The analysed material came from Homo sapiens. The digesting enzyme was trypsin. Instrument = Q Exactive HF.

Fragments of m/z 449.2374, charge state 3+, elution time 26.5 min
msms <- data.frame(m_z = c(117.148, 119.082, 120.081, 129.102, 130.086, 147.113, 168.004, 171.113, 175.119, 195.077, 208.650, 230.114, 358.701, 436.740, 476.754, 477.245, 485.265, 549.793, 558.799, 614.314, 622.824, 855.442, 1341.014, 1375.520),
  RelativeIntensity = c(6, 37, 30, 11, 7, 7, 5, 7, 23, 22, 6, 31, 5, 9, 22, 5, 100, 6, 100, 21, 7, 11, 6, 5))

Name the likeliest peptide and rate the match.
TQFPGREQQVR (prob. 0.99)

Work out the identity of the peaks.
120.081 (Imm-F); 175.119 (y1); 230.114 (b2); 436.740 (y7++); 476.754 (y8-NH3++); 485.265 (y8++); 549.793 (y9-H2O++); 558.799 (y9++); 614.314 (y10-NH3++); 622.824 (y10++); 855.442 (y7-NH3)